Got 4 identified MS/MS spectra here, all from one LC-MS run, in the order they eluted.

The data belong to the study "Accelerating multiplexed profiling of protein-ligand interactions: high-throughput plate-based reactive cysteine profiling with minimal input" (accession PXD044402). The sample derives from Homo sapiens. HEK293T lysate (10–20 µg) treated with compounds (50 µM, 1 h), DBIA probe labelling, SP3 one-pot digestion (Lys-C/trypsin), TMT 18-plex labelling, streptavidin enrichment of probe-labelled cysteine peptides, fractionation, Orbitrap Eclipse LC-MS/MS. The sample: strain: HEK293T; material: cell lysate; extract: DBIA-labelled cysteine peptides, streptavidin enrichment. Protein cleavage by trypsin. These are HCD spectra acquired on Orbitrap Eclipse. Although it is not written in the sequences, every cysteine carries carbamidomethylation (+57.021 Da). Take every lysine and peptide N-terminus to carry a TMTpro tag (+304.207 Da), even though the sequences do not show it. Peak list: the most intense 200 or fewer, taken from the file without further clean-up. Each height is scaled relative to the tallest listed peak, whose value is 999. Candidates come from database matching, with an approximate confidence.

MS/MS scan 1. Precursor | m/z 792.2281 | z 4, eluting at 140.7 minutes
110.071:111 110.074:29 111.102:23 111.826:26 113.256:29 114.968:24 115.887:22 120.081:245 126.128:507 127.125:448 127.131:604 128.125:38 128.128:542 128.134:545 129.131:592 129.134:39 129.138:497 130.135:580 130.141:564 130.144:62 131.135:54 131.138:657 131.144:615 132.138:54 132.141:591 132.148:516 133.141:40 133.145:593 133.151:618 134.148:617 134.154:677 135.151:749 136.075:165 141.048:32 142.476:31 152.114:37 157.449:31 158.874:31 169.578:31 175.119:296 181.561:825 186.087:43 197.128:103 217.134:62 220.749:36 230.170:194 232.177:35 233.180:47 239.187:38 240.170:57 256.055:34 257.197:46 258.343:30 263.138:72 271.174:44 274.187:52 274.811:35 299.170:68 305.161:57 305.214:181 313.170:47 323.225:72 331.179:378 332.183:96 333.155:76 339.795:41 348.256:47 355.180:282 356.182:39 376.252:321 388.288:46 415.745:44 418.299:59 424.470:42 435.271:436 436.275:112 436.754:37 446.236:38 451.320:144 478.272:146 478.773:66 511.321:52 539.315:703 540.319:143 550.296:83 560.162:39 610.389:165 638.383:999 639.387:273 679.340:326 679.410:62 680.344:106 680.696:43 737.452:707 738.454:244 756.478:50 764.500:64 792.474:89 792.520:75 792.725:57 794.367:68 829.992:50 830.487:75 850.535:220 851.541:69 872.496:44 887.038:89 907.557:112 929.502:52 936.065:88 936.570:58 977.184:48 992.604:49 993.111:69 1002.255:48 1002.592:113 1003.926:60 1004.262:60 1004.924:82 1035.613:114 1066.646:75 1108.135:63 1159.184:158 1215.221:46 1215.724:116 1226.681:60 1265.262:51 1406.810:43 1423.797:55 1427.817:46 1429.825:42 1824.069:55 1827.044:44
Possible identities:
1) AYVVLGQFLVLKKDEDLFR (0.99)
Peak identities: b3 (638.383), reporter (135.151), b4 (737.452), b2 (539.315), reporter (134.154), reporter (131.138), reporter (133.151), reporter (134.148), reporter (131.144), reporter (127.131), reporter (133.145), reporter (129.131), reporter (132.141), reporter (130.135), reporter (130.141), reporter (128.134), reporter (128.128), reporter (132.148), reporter (126.128), reporter (129.138), reporter (127.125), y3 (435.271), y5 (679.340), b1 (376.252), y1 (175.119), b3 M+1 (639.387), immonium F (120.081), b4 M+1 (738.454), b5 (850.535), intact tag (305.214), immonium Y (136.075), a3 (610.389), b2 M+1 (540.319), y15++ M+1 (1215.724), b7 (1035.613), b6 (907.557), y3 M+1 (436.275), y5 M+1 (680.344), y10++ (936.065), y4 (550.296), internal-GQF (333.155), y8++ M+1 (830.487), internal-YV (263.138), y11++ M+1 (993.111), b5 M+1 (851.541), internal-LGQ (299.170), y6 (794.367), reporter (130.144), y10++ M+1 (936.570), y2-NH3 (305.161), reporter (132.138), reporter (131.135), a2 (511.321), y8++ (829.992), y11++ (992.604), a1 (348.256), y15++ (1215.221), internal-GQ (186.087), reporter (133.141), reporter (129.134), reporter (128.125), internal-LGQF (446.236)

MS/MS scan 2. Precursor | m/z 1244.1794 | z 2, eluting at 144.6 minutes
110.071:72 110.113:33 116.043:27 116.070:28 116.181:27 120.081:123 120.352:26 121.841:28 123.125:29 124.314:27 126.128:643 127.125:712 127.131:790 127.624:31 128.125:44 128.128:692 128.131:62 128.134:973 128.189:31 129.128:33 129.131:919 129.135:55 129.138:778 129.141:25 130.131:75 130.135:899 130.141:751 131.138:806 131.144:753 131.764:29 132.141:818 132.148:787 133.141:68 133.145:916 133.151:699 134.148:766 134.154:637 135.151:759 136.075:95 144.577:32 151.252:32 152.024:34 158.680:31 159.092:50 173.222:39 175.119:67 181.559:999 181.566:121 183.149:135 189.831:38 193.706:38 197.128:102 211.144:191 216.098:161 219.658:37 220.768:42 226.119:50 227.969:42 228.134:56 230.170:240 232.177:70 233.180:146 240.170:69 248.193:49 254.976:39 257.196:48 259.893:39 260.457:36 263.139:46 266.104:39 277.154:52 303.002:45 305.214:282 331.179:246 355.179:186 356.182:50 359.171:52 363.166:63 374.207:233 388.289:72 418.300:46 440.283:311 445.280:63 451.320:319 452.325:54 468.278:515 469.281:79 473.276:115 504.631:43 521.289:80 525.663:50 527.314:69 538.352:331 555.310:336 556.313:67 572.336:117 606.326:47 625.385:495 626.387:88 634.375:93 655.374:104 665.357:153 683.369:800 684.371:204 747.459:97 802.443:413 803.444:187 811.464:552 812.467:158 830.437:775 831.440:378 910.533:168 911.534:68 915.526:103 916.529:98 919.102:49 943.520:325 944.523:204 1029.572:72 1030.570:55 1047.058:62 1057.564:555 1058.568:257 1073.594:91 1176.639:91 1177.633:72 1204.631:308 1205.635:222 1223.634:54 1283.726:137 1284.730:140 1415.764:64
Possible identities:
1) YSQFINFPIYVWSSK (0.99)
Peak identities: reporter (128.134), reporter (129.131), reporter (133.145), reporter (130.135), reporter (132.141), reporter (131.138), b3 (683.369), reporter (127.131), reporter (132.148), reporter (129.138), b4 (830.437), reporter (134.148), reporter (135.151), reporter (131.144), reporter (130.141), reporter (127.125), reporter (133.151), reporter (128.128), reporter (126.128), reporter (134.154), b6 (1057.564), y4 (811.464), b1 (468.278), y3 (625.385), a4 (802.443), b4 M+1 (831.440), b2 (555.310), y2 (538.352), b5 (943.520), y1 (451.320), a1 (440.283), b7 (1204.631), intact tag (305.214), b6 M+1 (1058.568), internal-PIY (374.207), b7 M+1 (1205.635), b5 M+1 (944.523), b3 M+1 (684.371), internal-PI (211.144), a4 M+1 (803.444), y5 (910.533), internal-SQ (216.098), y4 M+1 (812.467), b3-H2O (665.357), y8 M+1 (1284.730), y8 (1283.726), internal-PI-CO (183.149), immonium F (120.081), internal-PIYV (473.276), a3 (655.374), a5 (915.526), a5 M+1 (916.529), immonium Y (136.075), a7 (1176.639), y6 (1073.594), y3 M+1 (626.387), b1 M+1 (469.281), reporter (130.131), a6 (1029.572), a7 M+1 (1177.633), a2 (527.314), reporter (133.141), y5 M+1 (911.534), b2 M+1 (556.313), internal-SQF (363.166), reporter (128.131), internal-IN (228.134), a6 M+1 (1030.570), reporter (129.135), y1 M+1 (452.325), internal-NFP (359.171), internal-IY (277.154), immonium W (159.092), internal-YV (263.139), reporter (128.125), reporter (129.128), reporter (129.141)

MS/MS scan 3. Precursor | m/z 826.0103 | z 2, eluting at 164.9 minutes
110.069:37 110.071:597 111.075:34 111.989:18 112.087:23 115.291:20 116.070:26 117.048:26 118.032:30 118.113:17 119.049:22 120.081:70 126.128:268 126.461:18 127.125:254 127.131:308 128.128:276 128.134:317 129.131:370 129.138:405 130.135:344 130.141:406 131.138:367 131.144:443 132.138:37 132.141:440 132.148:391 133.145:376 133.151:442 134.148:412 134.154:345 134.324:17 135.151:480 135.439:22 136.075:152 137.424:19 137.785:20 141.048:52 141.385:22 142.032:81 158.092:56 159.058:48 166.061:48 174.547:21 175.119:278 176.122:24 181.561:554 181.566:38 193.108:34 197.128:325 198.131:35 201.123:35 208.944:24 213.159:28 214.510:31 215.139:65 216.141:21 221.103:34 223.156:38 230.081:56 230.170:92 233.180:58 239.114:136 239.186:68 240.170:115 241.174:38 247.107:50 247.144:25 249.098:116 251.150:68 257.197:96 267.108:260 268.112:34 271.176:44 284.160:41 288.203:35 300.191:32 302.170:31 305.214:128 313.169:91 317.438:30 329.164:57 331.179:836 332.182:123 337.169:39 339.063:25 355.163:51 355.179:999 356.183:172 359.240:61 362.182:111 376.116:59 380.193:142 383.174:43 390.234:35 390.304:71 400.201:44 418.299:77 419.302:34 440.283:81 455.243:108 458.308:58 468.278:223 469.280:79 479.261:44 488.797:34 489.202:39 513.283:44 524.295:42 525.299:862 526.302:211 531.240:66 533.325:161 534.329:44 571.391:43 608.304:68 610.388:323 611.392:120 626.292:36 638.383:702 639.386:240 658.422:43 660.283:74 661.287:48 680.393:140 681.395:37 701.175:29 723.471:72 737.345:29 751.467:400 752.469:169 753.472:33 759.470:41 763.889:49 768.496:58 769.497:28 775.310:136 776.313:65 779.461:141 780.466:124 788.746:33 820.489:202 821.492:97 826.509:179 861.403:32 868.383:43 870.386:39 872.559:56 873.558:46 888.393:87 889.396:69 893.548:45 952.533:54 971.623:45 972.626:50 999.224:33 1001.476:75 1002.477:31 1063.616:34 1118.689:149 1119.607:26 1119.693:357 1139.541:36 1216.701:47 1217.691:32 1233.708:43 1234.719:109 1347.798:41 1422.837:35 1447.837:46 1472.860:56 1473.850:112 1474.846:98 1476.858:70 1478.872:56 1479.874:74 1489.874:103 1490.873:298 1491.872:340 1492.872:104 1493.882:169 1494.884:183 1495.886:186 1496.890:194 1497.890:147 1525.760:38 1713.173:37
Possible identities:
1) LDFVLTSLVALR (0.90)
Peak identities: reporter (135.151), reporter (131.144), reporter (133.151), reporter (132.141), reporter (134.148), reporter (130.141), reporter (129.138), a4 (751.467), reporter (132.148), reporter (133.145), reporter (129.131), reporter (131.138), reporter (134.154), reporter (130.135), reporter (128.134), reporter (127.131), y1 (175.119), reporter (128.128), reporter (126.128), reporter (127.125), a4 M+1 (752.469), b2 (533.325), y10 (1118.689), b4 (779.461), b3 (680.393), intact tag (305.214), b4 M+1 (780.466), b1 (418.299), a1 (390.304), immonium F (120.081), y3 (359.240), y4 (458.308), y1-NH3 (158.092), y8 (872.559), y9 M+1 (972.626), y11-NH3 (1216.701), y8 M+1 (873.558), y9 (971.623), y2-NH3 (271.176), b2 M+1 (534.329), y11 (1233.708), y6 (658.422), y5 (571.391), y7 (759.470), reporter (132.138), b3 M+1 (681.395), y2 (288.203), b1 M+1 (419.302), a4 M+2 (753.472), y1 M+1 (176.122), immonium R-NH3 (112.087)

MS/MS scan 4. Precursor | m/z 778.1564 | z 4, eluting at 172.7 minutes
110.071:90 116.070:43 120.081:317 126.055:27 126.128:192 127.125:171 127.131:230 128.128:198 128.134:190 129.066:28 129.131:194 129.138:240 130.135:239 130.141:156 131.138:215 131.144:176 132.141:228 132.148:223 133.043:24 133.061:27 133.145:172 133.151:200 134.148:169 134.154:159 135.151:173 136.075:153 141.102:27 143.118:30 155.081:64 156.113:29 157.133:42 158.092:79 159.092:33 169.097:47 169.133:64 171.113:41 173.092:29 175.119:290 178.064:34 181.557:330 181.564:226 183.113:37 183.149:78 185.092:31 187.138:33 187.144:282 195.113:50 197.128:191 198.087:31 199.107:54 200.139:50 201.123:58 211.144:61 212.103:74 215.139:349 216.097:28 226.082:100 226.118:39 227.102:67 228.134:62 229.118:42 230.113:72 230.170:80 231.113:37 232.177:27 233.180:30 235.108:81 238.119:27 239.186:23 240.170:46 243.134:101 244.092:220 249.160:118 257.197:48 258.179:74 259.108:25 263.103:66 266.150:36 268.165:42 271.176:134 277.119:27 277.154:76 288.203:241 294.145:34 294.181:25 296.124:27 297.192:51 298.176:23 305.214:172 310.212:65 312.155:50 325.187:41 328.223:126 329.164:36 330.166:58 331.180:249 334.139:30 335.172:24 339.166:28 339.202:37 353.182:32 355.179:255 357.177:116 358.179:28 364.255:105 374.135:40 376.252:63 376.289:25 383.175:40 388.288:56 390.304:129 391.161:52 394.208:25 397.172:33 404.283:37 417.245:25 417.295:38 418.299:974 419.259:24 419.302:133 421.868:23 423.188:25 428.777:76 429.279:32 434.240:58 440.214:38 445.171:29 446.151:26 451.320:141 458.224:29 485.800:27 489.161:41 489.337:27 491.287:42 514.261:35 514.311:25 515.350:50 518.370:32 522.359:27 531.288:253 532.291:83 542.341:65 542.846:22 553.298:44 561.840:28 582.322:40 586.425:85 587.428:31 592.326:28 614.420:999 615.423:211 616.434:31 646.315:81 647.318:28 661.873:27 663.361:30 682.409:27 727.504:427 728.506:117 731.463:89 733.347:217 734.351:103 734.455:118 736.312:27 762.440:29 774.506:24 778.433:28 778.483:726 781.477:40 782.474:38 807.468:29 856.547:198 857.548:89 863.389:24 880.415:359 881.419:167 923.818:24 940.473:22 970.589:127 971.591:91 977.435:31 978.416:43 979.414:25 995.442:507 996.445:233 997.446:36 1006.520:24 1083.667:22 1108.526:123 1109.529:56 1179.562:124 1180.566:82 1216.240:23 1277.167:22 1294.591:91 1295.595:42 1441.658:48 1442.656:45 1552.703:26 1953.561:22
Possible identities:
1) IPVIENLGATLDQFDAIDFSDNEIR (0.99)
Peak identities: b3 (614.420), b1 (418.299), y8 (995.442), b4 (727.504), y7 (880.415), internal-TL (215.139), immonium F (120.081), y1 (175.119), internal-TL-CO (187.144), y4 (531.288), y2 (288.203), reporter (129.138), reporter (130.135), y8 M+1 (996.445), reporter (127.131), reporter (132.141), reporter (132.148), internal-EN (244.092), y6 (733.347), reporter (131.138), b3 M+1 (615.423), reporter (133.151), reporter (128.128), b5 (856.547), reporter (129.131), reporter (126.128), internal-PV (197.128), reporter (128.134), reporter (131.144), reporter (135.151), reporter (133.145), intact tag (305.214), reporter (127.125), reporter (134.148), y7 M+1 (881.419), reporter (134.154), reporter (130.141), y2-NH3 (271.176), b1 M+1 (419.302), a1 (390.304), b6 (970.589), y10 (1179.562), y9 (1108.526), b4 M+1 (728.506), internal-IEN (357.177), y6 M+1 (734.351), internal-IE (243.134), internal-EN-H2O (226.082), y11 (1294.591), b6 M+1 (971.591), b5 M+1 (857.548), a3 (586.425), y4 M+1 (532.291), y10 M+1 (1180.566), internal-FS (235.108), y5 (646.315), y1-NH3 (158.092), internal-GAT-H2O (212.103), internal-GAT (230.113), internal-FD (263.103), internal-PVI (310.212), internal-PV-CO (169.133), internal-AT-H2O (155.081), internal-NL (228.134), internal-TLD (330.166), internal-LD-CO (201.123), y9 M+1 (1109.529), internal-DQF (391.161), internal-TLD-H2O (312.155), internal-NL-CO (200.139), b2 (515.350), y12 (1441.658), y12 M+1 (1442.656), internal-PVIEN (553.298), y8-NH3 (978.416), y11 M+1 (1295.595), internal-LD (229.118), internal-LG (171.113), y8 M+2 (997.446), y4++ (266.150), y4-NH3 (514.261), a3 M+1 (587.428), y8-H2O (977.435), internal-LG-CO (143.118), internal-FDA (334.139), internal-TLDQ (458.224), internal-AT (173.092), internal-IEN M+1 (358.179), internal-EN-CO (216.097), internal-IEN-H2O (339.166), y5 M+1 (647.318), internal-GA (129.066), internal-SDNE (446.151), y13-NH3 (1552.703), y8-NH3 M+1 (979.414), y3 (417.245), y7-NH3 (863.389), b7 (1083.667)